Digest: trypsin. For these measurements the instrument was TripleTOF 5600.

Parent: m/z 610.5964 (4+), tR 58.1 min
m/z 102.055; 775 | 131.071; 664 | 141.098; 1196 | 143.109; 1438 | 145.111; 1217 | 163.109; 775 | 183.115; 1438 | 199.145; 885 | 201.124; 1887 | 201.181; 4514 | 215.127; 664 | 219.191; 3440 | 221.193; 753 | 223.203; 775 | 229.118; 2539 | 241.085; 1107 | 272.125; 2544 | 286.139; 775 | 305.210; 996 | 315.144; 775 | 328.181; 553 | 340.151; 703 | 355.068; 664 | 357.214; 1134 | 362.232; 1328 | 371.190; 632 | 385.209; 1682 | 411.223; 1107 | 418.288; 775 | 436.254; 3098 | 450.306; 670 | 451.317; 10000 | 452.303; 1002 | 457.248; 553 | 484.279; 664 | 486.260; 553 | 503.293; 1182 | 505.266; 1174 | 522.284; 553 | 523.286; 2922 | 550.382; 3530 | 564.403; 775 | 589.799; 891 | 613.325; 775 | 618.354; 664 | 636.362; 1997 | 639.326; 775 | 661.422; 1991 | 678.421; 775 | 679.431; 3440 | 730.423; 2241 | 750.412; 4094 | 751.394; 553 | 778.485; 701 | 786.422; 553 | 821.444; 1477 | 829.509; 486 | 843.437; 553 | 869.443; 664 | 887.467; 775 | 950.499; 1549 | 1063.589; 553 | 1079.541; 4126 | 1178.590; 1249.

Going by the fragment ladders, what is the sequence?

Precursor m/z 610.5964, charge 4+, neutral mass 2438.356 Da.

y-ion series, C-terminus onward, starting at 19.018 (water plus a proton):
y1 451.317: +432.299 = K(+304.21)
y2 550.382: +99.065 = V
y3 679.431: +129.049 = E
y4 778.485: +99.054 = V
Step from the final y ion to the whole peptide (MH+): 1660.88 = a gap that this step does not resolve

b series, read from the N-terminus, starting from a proton (1.007):
b1 436.254: +435.247 = M with the terminal +304.21
b2 523.286: +87.032 = S
b3 636.362: +113.076 = L/I
b4 750.412: +114.050 = N
b5 821.444: +71.032 = A
b6 950.499: +129.055 = E
b7 1079.541: +129.042 = E
b8 1178.590: +99.049 = V

Across the two ladders, b 1178.590 to the complement of y 778.485: 483.30 = a gap that this step does not resolve

Sequence with mass gaps: [iTRAQ8plex]-MSLNAEEV(483.30 Da)VEVK[iTRAQ8plex]. L is written for L/I.

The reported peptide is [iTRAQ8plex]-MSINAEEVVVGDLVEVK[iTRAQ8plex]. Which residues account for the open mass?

483.30: VVGDL, 483.269 by calculation
The peptide's calculated mass is 2438.355 Da.

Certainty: 0.99
Fragment matches: immonium E 102.055, int(VV) 199.145, int(SI) 201.124, int(EV) 229.118, int(VGD) 272.125, int(GDL) 286.139, cleaved tag 305.210, int(VVGD) 371.190, int(VGDL) 385.209, b1 436.254, y1 451.317, b2-18 505.266, b2 523.286, y2 550.382, b3-18 618.354, b3 636.362, y3-18 661.422, y3 679.431, b4 750.412, y4 778.485, b5 821.444, b6 950.499, b7 1079.541, b8 1178.590